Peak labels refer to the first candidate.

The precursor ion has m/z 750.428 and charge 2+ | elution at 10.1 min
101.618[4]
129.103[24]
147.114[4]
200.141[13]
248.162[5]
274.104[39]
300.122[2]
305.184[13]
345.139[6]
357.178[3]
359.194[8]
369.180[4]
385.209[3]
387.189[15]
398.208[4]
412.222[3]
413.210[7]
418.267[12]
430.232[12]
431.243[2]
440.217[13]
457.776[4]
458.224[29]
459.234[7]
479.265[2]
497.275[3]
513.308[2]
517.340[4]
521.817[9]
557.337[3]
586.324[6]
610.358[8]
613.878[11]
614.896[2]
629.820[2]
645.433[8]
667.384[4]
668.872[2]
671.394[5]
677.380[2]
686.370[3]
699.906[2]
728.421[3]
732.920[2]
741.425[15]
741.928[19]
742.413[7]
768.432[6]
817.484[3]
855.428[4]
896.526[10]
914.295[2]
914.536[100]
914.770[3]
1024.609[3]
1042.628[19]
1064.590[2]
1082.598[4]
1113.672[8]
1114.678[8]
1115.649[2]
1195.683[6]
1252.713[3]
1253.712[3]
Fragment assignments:
- 147.114: y1 +K
- 248.162: y2 +T
- 305.184: y3 +G
- 418.267: y4 +L
- 517.340: y5 +V
- 645.433: y6 +K
- 817.484: y8 +GD
- 914.536: y9 +P
- 457.776: y9^2
- 1042.628: y10 +K
- 521.817: y10^2
- 1113.672: y11 +A
- 557.337: y11^2
- 613.878: y12^2 +L
- 671.394: y13^2 +D
- 699.906: y14^2 +G
- 274.104: b3 +TGD
- 387.189: b4 +L
- 458.224: b5 +A
- 586.324: b6 +K
- 855.428: b9 +PGD
- 1082.598: b11 +KV
- 1195.683: b12 +L
- 1252.713: b13 +G
- 677.380: b14^2 +T
- 129.103: y1-18
- 896.526: y9-18
- 1024.609: y10-18
- 513.308: y10-17^2
- 369.180: b4-18
- 440.217: b5-18
- 1064.590: b11-18
- 668.872: b14-17^2
- 359.194: a4
- 430.232: a5
- 741.425: prec-18^2
- 741.928: prec-17^2
- 200.141: int(AK)
- 357.178: int(GDLA)
- 398.208: int(KPGD)
- 497.275: int(PGDKV)
- 610.358: int(PGDKVL)
- 1114.678: y11+i
- 1253.712: b13+i
Putative IDs:
1. TGDLAKPGDKVLGTK (high)
Modified residues: none; Chemical formula: C65H114N18O22; Calculated monoisotopic mass: 1498.8355 Da; Explained intensity: 87%; Bonds covered: 13 of 14; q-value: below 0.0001; Observed mass: 1498.841 Da

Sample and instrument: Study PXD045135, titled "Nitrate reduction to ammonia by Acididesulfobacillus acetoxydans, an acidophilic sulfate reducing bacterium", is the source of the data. Source organism: Acididesulfobacillus acetoxydans. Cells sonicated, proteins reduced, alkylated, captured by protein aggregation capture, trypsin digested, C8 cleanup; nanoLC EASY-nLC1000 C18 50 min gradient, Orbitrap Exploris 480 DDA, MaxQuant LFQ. The protease used was trypsin. MS/MS on Orbitrap Exploris 480, fragmentation by HCD.